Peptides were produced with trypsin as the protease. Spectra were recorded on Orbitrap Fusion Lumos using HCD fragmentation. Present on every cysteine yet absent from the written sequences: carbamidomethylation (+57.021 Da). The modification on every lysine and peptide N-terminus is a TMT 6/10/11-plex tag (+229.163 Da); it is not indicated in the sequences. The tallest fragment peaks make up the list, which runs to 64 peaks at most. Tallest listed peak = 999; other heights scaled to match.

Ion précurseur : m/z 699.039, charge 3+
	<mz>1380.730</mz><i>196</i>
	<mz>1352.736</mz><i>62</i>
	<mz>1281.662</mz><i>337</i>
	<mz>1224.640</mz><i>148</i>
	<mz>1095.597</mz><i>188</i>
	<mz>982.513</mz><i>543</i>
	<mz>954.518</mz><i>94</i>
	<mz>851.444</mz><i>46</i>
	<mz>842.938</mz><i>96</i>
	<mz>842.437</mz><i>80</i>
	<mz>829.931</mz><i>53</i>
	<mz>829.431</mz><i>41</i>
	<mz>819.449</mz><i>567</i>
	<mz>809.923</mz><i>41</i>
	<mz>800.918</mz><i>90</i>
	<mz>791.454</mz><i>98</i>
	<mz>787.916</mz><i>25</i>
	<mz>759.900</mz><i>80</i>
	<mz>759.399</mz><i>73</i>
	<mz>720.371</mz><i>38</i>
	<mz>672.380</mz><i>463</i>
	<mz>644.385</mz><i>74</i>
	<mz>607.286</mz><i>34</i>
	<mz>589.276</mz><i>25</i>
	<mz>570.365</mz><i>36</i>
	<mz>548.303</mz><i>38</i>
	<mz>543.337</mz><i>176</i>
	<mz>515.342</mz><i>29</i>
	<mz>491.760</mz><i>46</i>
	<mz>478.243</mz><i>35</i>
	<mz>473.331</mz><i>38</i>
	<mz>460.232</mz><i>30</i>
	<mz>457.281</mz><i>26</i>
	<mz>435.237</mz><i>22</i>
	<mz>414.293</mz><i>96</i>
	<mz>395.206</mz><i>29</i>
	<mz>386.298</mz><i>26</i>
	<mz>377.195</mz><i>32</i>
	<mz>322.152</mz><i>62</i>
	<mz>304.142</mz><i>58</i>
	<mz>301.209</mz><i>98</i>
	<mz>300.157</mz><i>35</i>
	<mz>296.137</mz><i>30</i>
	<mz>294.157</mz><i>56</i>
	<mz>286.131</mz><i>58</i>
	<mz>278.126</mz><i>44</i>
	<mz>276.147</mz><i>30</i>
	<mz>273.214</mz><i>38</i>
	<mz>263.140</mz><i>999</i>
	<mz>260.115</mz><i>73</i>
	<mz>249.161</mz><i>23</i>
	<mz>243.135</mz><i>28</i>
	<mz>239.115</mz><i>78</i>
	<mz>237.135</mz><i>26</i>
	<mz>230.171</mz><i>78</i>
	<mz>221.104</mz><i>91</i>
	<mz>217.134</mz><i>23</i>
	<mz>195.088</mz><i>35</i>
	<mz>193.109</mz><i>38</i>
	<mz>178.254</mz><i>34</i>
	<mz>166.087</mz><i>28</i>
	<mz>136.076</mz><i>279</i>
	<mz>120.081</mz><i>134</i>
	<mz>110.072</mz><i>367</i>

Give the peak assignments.
166.087 -> y1 | 263.140 -> y2 | 301.209 -> b1 | 414.293 -> b2 | 543.337 -> b3 | 672.380 -> b4 | 819.449 -> b5 | 982.513 -> b6 | 1095.597 -> b7 | 1224.640 -> b8 | 1281.662 -> b9 | 1380.730 -> b10 | 759.399 -> b11(2+) | 809.923 -> b12(2+) | 491.760 -> y9-18(2+) | 548.303 -> y10-18(2+) | 800.918 -> b12-18(2+) | 851.444 -> b13-18(2+) | 273.214 -> a1 | 386.298 -> a2 | 515.342 -> a3 | 644.385 -> a4 | 791.454 -> a5 | 954.518 -> a6 | 1352.736 -> a10 | 221.104 -> internal HT-18 | 237.135 -> internal VH | 239.115 -> internal HT | 243.135 -> internal LE | 294.157 -> internal GVH | 300.157 -> internal IEG | 395.206 -> internal GVHT | 110.072 -> immonium H | 120.081 -> immonium F | 136.076 -> immonium Y | 230.171 -> intact tag | 759.900 -> b11(2+) isotope

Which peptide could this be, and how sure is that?
ALEEFYIEGVHTTIPF
Conf.: 0.99
Alternatives: none

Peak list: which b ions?
b1, b2, b3, b4, b5, b6, b7, b8, b9, b10, b11 and b12.

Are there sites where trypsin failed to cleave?
Zero.